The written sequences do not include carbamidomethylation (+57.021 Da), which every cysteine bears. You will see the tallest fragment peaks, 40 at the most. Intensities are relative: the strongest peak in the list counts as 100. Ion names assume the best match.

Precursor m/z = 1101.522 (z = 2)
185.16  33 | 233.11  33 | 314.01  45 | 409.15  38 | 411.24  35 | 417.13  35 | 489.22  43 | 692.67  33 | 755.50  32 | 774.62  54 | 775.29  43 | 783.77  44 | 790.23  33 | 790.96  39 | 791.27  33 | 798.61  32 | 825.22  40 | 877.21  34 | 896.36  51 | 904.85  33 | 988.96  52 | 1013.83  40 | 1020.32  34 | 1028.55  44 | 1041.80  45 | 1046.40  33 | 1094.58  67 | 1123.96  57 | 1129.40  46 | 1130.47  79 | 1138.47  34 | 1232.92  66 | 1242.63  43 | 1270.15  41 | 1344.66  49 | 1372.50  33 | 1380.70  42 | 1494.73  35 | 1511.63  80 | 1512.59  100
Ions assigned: y3 +SFR (409.15); y9 (1028.55); y10 +T (1129.40); y11 +I (1242.63); y14 +PAT (1511.63); a2 (233.11)
Ranked matches:
1. FLDEGEPATITGVNGEYSFR: 90%
Elemental formula: C98H144N24O34; Calculated mass: 2201.0277 Da; Explained intensity: 16%; Protein match: Cna B-type (Tery_3048, Q10ZX7); Residues: 59-78; Taxon: Trichodesmium erythraeum; Precursor neutral mass: 2201.029 Da; Order not shown by the fragments: F1-E6, P7-T9, G12-Y17, S18-R20

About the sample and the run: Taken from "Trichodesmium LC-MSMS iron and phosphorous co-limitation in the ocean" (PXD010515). The analysed material came from Trichodesmium erythraeum IMS101. Experimental condition: strain: IMS101. The protease here was trypsin. Acquisition instrument: Orbitrap Fusion. Fragments were measured at unit resolution, so match them within 0.5 m/z.